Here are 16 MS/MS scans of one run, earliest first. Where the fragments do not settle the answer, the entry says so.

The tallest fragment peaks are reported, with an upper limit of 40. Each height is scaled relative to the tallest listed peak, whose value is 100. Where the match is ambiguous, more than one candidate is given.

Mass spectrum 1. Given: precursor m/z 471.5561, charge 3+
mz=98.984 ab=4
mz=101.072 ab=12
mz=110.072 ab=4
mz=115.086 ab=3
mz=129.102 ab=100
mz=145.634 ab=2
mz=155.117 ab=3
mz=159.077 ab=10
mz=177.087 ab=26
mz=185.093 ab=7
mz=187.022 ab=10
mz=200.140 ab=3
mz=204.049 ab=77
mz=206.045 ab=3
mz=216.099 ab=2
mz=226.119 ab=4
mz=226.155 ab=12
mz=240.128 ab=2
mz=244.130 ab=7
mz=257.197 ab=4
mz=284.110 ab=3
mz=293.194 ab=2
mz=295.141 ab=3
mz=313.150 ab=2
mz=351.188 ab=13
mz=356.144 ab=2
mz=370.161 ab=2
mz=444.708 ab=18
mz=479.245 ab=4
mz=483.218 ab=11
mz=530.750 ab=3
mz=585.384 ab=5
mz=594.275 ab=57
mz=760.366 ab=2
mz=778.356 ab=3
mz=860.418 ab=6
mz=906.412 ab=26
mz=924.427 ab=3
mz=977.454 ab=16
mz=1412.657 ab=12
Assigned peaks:
177.087: y2
351.188: b3
479.245: b4
240.128: b4²⁺
594.275: b5
778.356: b7
906.412: b8
977.454: b9
159.077: y2-H2O
444.708: b8-H2O²⁺
530.750: b10-H2O²⁺
1412.657: prec
295.141: internal PSQ-H2O
313.150: internal PSQ
101.072: imm. Q
110.072: imm. H
Interpretation: RGHQDPSQATGTTG (98%)
Modifications: none | Calculated monoisotopic mass: 1411.6440 Da | Mass error: +1.7 ppm | Organism: Homo sapiens | Order taken from the database: R1-H3, P6-S7, T10-T12, T13-G14

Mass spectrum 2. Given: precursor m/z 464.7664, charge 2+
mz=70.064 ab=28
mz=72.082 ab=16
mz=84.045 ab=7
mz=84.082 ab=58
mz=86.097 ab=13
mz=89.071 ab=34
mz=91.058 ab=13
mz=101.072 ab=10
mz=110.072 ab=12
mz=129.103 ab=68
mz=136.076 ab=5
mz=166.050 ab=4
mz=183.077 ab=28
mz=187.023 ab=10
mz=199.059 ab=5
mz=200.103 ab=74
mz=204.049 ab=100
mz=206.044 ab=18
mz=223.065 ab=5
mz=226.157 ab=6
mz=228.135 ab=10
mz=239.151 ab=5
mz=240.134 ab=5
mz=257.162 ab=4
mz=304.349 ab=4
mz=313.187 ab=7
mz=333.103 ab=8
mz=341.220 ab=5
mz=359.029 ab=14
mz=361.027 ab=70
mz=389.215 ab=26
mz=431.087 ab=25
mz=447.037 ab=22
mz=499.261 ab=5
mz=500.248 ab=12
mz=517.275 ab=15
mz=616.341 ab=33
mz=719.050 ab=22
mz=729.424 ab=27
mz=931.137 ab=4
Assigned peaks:
389.215: y4
517.275: y5
616.341: y6
729.424: y7
200.103: b2
313.187: b3
500.248: y5-NH3
183.077: b2-NH3
341.220: internal QIV
72.082: imm. V
84.045: imm. Q-NH3
84.082: imm. K-NH3
86.097: imm. L/I
101.072: imm. Q
Interpretation: AQIVQKGGQ (95%)
Modifications: none | Calculated monoisotopic mass: 927.5138 Da | Mass error: +4.8 ppm | Organism: Homo sapiens | Order taken from the database: A1-Q2, K6-Q9

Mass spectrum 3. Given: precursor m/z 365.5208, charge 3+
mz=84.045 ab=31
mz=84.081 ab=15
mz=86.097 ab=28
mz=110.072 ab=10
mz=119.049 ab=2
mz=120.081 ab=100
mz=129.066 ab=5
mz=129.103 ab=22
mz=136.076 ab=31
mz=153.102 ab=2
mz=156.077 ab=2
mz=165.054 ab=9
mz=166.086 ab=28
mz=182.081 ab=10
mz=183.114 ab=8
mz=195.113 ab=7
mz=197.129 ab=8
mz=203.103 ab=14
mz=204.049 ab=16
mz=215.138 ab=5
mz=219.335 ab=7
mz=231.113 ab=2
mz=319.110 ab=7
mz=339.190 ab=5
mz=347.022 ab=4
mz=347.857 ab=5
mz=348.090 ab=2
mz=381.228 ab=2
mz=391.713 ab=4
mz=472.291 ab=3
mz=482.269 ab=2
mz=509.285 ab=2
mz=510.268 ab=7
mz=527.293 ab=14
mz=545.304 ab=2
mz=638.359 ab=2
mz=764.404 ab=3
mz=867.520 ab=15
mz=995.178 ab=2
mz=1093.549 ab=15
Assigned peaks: no assignments
Interpretation: unidentified

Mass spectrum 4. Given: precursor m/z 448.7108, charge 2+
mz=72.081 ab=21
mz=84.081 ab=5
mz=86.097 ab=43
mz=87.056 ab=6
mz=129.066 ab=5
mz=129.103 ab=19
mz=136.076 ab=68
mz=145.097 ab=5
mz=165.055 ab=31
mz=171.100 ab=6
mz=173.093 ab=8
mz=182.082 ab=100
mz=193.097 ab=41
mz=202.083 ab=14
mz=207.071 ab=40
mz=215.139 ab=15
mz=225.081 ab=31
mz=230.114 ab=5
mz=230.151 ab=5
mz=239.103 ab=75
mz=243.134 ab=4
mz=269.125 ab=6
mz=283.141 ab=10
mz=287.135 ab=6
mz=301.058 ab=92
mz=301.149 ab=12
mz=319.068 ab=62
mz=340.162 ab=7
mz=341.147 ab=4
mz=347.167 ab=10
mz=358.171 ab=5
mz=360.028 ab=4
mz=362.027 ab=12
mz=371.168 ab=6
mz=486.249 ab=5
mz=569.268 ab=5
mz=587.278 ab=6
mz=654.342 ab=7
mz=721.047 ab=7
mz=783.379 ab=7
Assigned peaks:
182.082: y1
239.103: y2
202.083: b2
301.149: b3
358.171: b4
587.278: b6
283.141: b3-H2O
340.162: b4-H2O
341.147: b4-NH3
569.268: b6-H2O
87.056: a1
129.066: internal AG
145.097: internal TA-CO
173.093: internal TA
230.114: internal QT
269.125: internal GQT-H2O
287.135: internal GQT
72.081: imm. V
136.076: imm. Y
Interpretation: NSVGQTAGY (95%)
Modifications: none | Calculated monoisotopic mass: 895.4036 Da | Mass error: +3.9 ppm | Organism: Homo sapiens | Order taken from the database: N1-S2, Q5-T6

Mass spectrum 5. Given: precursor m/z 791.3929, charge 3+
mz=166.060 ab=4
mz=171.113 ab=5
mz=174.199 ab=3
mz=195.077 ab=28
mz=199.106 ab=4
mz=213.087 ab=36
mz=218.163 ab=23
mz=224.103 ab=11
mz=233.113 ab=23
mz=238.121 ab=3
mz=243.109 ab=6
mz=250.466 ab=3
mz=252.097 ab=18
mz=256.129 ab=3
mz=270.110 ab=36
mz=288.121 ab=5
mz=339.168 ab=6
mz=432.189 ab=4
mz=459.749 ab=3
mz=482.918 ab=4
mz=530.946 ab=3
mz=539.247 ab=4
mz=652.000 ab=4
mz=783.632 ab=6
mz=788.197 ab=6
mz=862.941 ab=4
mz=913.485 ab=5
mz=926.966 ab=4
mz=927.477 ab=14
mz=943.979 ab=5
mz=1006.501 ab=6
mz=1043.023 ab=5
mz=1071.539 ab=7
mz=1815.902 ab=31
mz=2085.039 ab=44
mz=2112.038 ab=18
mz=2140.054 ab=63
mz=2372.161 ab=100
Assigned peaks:
233.113: y2
1815.902: y16
943.979: y17²⁺
2085.039: y19
1043.023: y19²⁺
1071.539: y20²⁺
288.121: b3
1006.501: b19²⁺
2140.054: b20
213.087: b2-H2O
270.110: b3-H2O
539.247: b6-H2O
2372.161: prec
171.113: internal PT-CO
199.106: internal PT
238.121: internal TGP-H2O
243.109: internal QN
256.129: internal TGP
Interpretation: [Acetyl]-STGPTAATGSNRRLQQTQNQVD (90%)
Modifications: acetylation on the N-terminus | Calculated monoisotopic mass: 2371.1476 Da | Mass error: +3.9 ppm | Organism: Homo sapiens | Order taken from the database: S1-T2, P4-T5, A7-N19, V21-D22

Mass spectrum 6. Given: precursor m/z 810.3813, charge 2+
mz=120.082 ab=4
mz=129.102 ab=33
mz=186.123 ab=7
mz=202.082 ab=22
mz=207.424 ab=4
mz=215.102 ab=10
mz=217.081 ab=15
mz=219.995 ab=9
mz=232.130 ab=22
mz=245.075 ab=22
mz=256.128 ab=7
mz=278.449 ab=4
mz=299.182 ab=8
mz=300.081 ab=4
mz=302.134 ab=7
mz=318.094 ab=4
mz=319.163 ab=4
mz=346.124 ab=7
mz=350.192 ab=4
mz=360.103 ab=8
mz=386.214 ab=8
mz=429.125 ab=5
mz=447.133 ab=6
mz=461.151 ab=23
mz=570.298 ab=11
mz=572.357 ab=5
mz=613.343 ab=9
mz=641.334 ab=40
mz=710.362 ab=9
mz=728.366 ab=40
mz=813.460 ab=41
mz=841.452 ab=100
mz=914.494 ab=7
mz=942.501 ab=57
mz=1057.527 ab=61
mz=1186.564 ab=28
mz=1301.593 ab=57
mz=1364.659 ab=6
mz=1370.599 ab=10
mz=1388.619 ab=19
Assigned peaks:
232.130: y2
319.163: y3
299.182: b3
386.214: b4
570.298: b6
641.334: b7
728.366: b8
841.452: b9
942.501: b10
1057.527: b11
1186.564: b12
1301.593: b13
1388.619: b14
215.102: y2-NH3
302.134: y3-NH3
710.362: b8-H2O
1370.599: b14-H2O
613.343: a7
813.460: a9
202.082: internal SN
217.081: internal TD
245.075: internal DE
256.128: internal PSA
346.124: internal TDE
360.103: internal DED
447.133: internal DEDS
461.151: internal TDED
Interpretation: AARSPSASITDEDSNV (99%)
Modifications: none | Calculated monoisotopic mass: 1618.7435 Da | Mass error: +2.8 ppm | Organism: Homo sapiens | Order taken from the database: A1-R3, P5-S6, N15-V16

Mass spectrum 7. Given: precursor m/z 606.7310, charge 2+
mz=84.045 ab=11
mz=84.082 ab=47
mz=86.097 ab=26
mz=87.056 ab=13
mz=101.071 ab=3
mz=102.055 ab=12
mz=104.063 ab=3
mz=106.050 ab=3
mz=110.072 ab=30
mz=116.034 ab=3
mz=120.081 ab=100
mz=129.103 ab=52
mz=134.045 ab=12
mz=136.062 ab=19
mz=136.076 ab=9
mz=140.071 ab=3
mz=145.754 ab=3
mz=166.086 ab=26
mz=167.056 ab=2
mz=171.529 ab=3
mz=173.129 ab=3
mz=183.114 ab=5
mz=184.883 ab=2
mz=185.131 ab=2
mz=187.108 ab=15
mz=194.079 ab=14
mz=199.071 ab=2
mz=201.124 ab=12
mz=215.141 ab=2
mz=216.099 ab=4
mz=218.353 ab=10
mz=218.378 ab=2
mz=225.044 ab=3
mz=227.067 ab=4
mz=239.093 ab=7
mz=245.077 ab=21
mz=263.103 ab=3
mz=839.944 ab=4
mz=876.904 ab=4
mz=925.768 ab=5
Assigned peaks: no assignments
Interpretation: unknown

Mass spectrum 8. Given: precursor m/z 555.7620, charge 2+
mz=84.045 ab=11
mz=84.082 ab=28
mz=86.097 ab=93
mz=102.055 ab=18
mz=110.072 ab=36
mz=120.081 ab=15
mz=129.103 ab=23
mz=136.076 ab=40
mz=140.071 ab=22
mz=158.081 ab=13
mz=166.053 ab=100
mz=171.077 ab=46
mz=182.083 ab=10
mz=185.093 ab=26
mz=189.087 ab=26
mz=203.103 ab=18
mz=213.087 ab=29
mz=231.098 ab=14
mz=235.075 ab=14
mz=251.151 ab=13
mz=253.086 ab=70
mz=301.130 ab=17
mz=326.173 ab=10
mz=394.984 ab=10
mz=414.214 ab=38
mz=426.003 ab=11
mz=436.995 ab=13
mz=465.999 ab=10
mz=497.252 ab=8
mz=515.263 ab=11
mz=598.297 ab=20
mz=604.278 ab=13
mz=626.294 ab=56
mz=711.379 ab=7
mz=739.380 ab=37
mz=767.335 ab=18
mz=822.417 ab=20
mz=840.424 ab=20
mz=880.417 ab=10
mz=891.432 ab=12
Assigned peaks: no assignments
Interpretation: unassigned

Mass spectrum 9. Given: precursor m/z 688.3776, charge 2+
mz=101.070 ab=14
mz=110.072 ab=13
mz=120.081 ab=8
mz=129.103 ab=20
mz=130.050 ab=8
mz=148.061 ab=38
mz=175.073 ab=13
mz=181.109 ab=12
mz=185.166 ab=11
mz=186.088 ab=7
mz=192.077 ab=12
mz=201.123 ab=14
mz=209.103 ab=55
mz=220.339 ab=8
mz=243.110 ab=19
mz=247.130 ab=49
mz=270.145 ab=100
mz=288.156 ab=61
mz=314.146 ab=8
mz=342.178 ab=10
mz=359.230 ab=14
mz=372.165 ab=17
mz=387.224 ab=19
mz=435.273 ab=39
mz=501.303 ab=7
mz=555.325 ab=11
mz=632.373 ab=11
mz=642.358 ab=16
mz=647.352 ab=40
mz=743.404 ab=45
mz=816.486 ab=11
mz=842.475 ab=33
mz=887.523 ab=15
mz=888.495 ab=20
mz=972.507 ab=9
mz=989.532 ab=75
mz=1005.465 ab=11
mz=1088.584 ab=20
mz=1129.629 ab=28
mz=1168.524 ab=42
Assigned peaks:
148.061: y1
247.130: y2
888.495: y9
989.532: y10
1088.584: y11
175.073: b2
288.156: b3
387.224: b4
816.486: b8
887.523: b9
1129.629: b12
130.050: y1-H2O
972.507: y10-NH3
270.145: b3-H2O
359.230: a4
186.088: internal GQ
201.123: internal SL
243.110: internal GGQ
314.146: internal AGGQ
342.178: internal GGQV
101.070: imm. Q
Interpretation: SSLVTSKLAGGQVE (99%)
Modifications: none | Calculated monoisotopic mass: 1374.7355 Da | Mass error: +3.8 ppm | Organism: Homo sapiens | Order taken from the database: S6-L8, G10-Q12
Probable co-eluting peptide: AHYQDDPDLRF, 2+, precursor 688.82. Ions: b2 209.103, b3 372.165, y3 435.273, y5 647.352, y8 1005.465, y9 1168.524

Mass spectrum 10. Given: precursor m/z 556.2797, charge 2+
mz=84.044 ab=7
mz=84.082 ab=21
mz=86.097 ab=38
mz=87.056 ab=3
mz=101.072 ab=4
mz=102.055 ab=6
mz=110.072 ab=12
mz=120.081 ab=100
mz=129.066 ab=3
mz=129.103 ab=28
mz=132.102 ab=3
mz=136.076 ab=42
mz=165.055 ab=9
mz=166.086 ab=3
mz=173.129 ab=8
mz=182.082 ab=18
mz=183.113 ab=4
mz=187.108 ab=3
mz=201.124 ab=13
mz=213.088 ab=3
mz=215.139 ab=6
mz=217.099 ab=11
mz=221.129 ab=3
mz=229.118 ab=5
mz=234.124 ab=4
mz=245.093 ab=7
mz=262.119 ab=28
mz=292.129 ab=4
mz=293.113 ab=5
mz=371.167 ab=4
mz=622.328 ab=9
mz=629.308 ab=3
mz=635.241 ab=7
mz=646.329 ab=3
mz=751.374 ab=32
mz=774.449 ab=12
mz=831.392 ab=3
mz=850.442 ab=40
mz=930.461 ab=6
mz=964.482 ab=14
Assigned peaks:
182.082: y1
622.328: y5
751.374: y6
850.442: y7
964.482: y8
262.119: b2
646.329: b5
292.129: y2-H2O
293.113: y2-NH3
245.093: b2-NH3
629.308: b5-NH3
234.124: a2
201.124: internal VE-CO
229.118: internal VE
84.044: imm. E-H2O
87.056: imm. N
101.072: imm. Q
102.055: imm. E
120.081: imm. F
136.076: imm. Y
Interpretation: FNVERVGQY (98%)
Modifications: none | Calculated monoisotopic mass: 1110.5458 Da | Mass error: -0.9 ppm | Organism: Homo sapiens | Order taken from the database: V6-Q8

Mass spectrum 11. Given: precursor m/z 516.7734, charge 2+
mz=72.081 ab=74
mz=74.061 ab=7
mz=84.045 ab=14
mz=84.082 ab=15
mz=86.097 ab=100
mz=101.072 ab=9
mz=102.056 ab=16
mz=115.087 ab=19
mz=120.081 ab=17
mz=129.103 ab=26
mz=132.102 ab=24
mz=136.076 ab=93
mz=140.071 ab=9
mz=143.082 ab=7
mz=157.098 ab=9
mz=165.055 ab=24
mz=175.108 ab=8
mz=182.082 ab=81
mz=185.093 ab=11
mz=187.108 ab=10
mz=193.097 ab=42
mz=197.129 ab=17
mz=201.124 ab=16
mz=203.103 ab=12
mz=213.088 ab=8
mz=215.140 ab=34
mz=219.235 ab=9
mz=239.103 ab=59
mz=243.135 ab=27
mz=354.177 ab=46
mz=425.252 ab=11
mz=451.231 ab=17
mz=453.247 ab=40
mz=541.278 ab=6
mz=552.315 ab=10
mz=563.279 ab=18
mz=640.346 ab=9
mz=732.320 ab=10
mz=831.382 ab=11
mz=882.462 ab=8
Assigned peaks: no assignments
Interpretation: unassigned

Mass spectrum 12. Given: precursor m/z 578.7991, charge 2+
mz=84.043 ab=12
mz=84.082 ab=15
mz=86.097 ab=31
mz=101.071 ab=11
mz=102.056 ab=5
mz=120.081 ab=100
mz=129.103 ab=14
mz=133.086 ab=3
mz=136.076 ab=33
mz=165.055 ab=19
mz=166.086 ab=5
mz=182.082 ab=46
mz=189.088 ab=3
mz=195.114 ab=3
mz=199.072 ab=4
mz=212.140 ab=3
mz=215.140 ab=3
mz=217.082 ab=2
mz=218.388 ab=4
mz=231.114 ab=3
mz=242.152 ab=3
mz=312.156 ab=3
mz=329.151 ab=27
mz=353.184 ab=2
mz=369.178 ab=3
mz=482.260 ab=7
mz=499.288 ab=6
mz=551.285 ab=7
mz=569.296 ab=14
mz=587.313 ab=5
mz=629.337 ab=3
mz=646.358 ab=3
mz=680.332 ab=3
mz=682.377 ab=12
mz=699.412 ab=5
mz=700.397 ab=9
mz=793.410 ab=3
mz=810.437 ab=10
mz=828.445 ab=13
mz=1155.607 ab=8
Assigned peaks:
182.082: y1
329.151: y2
217.082: b2
587.313: b5
700.397: b6
828.445: b7
199.072: b2-H2O
312.156: b3-H2O
569.296: b5-H2O
682.377: b6-H2O
810.437: b7-H2O
102.056: a1
189.088: a2
242.152: internal LQ
499.288: internal KELQ
84.043: imm. E-H2O
84.082: imm. K-NH3
86.097: imm. L/I
101.071: imm. Q
120.081: imm. F
136.076: imm. Y
Interpretation: ESIKELQFY (95%)
Modifications: none | Calculated monoisotopic mass: 1155.5812 Da | Mass error: +2.1 ppm | Organism: Homo sapiens | Order taken from the database: E1-S2, I3-E5

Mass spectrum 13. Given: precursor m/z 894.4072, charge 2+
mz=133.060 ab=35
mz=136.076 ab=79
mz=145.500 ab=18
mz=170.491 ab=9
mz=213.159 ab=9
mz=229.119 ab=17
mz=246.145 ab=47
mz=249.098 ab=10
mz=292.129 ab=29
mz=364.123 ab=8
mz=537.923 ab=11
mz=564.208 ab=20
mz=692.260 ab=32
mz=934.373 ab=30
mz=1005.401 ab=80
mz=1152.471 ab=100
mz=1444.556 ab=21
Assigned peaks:
133.060: y1
246.145: y2
249.098: b2
364.123: b3
564.208: b5
692.260: b6
934.373: b8
1005.401: b9
1152.471: b10
229.119: y2-NH3
213.159: internal VL
292.129: internal YQ
136.076: imm. Y
Interpretation: [Gln->pyro-Glu]-QHDEAQQNAFYQVLN (99%)
Modifications: cyclisation to pyroglutamate on the N-terminus | Calculated monoisotopic mass: 1786.7911 Da | Mass error: +4.9 ppm | Organism: Staphylococcus aureus | Order taken from the database: Q1-H2, E4-A5, Q7-N8, Y11-V13

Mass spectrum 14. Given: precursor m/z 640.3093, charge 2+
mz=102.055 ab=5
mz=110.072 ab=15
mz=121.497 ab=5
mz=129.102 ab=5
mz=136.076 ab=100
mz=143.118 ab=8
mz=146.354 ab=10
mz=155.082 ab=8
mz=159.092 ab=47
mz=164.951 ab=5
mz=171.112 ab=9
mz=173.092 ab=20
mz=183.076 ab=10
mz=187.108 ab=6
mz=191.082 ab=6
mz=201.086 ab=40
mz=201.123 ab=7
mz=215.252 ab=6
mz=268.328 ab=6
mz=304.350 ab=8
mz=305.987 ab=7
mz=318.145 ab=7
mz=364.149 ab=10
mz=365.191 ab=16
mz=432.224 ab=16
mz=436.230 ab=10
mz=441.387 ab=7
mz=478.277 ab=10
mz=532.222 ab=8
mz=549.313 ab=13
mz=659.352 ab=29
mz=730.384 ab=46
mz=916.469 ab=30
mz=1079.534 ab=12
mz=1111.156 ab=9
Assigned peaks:
432.224: y3
659.352: y6
730.384: y7
916.469: y8
1079.534: y9
201.086: b2
364.149: b3
183.076: b2-H2O
532.222: b4-H2O
102.055: a1
173.092: a2
143.118: internal GL-CO
171.112: internal GL
365.191: internal GGLH
110.072: imm. H
136.076: imm. Y
159.092: imm. W
Interpretation: EAYWAGGLHLY (95%)
Modifications: none | Calculated monoisotopic mass: 1278.6033 Da | Mass error: +0.6 ppm | Organism: Homo sapiens | Order taken from the database: E1-A2, G6-L8, H9-Y11

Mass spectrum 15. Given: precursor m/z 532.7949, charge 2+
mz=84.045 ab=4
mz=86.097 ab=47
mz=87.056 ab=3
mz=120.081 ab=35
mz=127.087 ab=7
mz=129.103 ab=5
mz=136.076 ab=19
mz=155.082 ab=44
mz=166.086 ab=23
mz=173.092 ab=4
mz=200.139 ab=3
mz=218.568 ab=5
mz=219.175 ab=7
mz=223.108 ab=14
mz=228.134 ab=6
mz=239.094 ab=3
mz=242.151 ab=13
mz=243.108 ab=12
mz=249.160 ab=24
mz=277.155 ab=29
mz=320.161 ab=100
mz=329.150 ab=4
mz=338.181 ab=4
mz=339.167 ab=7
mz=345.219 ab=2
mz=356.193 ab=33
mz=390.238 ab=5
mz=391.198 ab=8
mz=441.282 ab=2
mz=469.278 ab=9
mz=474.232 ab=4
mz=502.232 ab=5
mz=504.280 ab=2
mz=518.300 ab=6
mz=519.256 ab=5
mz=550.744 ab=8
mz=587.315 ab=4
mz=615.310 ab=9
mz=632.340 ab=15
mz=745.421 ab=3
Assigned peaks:
166.086: y1
223.108: y2
320.161: y3
277.155: b2
390.238: b3
518.300: b4
632.340: b5
745.421: b6
615.310: b5-NH3
249.160: a2
127.087: internal PG-CO
155.082: internal PG
200.139: internal NI-CO
228.134: internal NI
242.151: internal IQ
243.108: internal QN
356.193: internal IQN
469.278: internal IIQN
84.045: imm. Q-NH3
86.097: imm. L/I
87.056: imm. N
120.081: imm. F
136.076: imm. Y
Interpretation: YIIQNIPGF (98%)
Modifications: none | Calculated monoisotopic mass: 1063.5702 Da | Mass error: +4.7 ppm | Organism: Homo sapiens | Order taken from the database: Y1-I2

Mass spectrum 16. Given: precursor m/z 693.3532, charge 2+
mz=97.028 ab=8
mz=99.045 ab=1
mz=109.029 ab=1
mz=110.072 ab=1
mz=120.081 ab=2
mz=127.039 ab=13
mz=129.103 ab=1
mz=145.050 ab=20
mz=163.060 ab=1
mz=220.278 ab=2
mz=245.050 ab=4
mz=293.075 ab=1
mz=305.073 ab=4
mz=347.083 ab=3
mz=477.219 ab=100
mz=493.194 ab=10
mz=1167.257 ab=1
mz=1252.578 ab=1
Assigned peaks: no assignments
Interpretation: no reliable match

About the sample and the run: Taxonomy: Homo sapiens. Tissue or cell lysis in CHAPS buffer, MHC I immunoprecipitation with W6/32 antibody beads, acid elution, C18 stage-tip peptide isolation; nanoLC-MS/MS on Orbitrap (Q Exactive HF / HF-X), positive mode, data-dependent acquisition. Sample conditions: extract: MHC class I immunoprecipitated peptides. No protease step here; the peptides were measured undigested.